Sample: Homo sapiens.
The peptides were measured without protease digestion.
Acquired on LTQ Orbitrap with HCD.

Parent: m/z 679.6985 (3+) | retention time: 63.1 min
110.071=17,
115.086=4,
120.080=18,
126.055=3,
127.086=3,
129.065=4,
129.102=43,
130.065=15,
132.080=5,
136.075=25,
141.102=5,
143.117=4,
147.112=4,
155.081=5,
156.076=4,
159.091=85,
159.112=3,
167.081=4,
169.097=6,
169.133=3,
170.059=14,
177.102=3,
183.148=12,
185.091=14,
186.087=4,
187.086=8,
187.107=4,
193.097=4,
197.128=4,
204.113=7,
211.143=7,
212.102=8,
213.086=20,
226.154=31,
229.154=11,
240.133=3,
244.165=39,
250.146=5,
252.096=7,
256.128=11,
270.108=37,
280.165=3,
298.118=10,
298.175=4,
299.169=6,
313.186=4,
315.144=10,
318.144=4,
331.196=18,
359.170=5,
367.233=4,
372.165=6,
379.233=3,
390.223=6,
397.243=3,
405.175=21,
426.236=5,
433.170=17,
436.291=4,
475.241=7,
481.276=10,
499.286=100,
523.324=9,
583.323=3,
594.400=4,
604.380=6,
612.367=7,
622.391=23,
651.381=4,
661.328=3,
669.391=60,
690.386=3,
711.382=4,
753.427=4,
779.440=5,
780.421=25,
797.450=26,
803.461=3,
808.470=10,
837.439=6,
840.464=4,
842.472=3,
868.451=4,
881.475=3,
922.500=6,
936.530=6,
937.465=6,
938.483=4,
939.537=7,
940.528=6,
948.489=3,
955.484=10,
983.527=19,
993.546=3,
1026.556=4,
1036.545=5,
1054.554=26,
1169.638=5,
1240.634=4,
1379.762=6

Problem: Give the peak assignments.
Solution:
ion	m/z
y1 +K	147.112
y2 +P	244.165
y3 +S	331.196
y5 +PA	499.286
y5²⁺	250.146
y6 +I	612.367
y7 +G	669.391
y8 +Q	797.450
y9 +W	983.527
y11 +SV	1169.638
y13 +PI	1379.762
y13²⁺	690.386
b2 +DP	213.086
b3 +G	270.108
b4 +Y	433.170
b8	868.451
b9 +S	955.484
b10 +V	1054.554
b11 +W	1240.634
y1-H2O	129.102
y2-H2O	226.154
y3-H2O	313.186
y5-H2O	481.276
y6-NH3²⁺	298.175
y7-H2O	651.381
y8-H2O	779.440
y8-NH3	780.421
y8-H2O²⁺	390.223
b3-H2O	252.096
b10-H2O	1036.545
a2	185.091
a4	405.175
a8	840.464
a10	1026.556
int. PG-CO	127.086
int. PA-CO	141.102
int. PG	155.081
int. SV-CO	159.112
int. PA	169.097
int. PI-CO	183.148
int. QG	186.087
int. SV	187.107
int. PI	211.143
int. PAS	256.128
int. QGI	299.169
int. WQ	315.144
int. PGY	318.144
int. WQG	372.165
int. PISV	397.243
int. PKPI	436.291
int. PKPIS	523.324
int. PISVW	583.323
int. PKPISV	622.391
int. PISVWQ	711.382
imm(Y)	136.075
imm(W)	159.091

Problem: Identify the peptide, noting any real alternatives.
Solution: DPGYPKPISVWQGIPASPK
Confidence: secure, 99%
Also possible: none in contention

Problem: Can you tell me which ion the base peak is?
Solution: Ion y5 is the peak at m/z 499.286: the last 5 residues (PASPK), charge 1+.